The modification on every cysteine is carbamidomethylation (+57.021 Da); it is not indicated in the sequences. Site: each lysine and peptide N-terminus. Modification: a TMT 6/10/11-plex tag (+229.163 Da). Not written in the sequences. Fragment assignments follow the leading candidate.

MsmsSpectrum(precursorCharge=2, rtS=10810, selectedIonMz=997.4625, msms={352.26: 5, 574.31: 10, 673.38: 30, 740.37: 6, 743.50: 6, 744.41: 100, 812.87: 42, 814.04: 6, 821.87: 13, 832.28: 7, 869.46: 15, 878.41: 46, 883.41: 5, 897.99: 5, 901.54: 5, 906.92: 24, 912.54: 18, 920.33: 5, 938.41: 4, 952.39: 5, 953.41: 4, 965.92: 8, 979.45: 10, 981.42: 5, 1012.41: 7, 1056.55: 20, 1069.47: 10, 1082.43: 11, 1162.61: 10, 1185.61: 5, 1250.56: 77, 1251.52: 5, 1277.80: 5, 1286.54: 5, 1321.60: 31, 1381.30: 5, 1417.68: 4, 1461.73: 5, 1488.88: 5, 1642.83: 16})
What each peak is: 352.26 y3, 574.31 b3, 673.38 b4, 744.41 b5, 832.28 y7, 912.54 b7, 981.42 b8-H2O, 1082.43 y9, 1162.61 b9, 1250.56 y11, 1251.52 y11 isotope, 1277.80 b10, 1321.60 y12, 1461.73 b12-H2O, 1642.83 b13
Candidates, best first:
  QTDVAPASYDDSYLGY: 90%
Modified residues: only the fixed ones
Monoisotopic mass: 1992.9156 Da
Mass error: -2.6 ppm
Cleavages seen: 7 of 15
Observed mass: 1992.910 Da

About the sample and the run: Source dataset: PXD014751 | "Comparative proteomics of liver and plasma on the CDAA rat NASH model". The sample originates from Rattus norvegicus. Experimental condition: strain: Han Wistar (RjHan:WI); time: 12 weeks on diet; diet: CDAA and CSAA animals mixed in one TMT plex. The digesting enzyme was trypsin. The instrument in this experiment was Orbitrap Fusion Lumos; ions were fragmented by CID. Expect fragment mass errors of up to 0.5 m/z.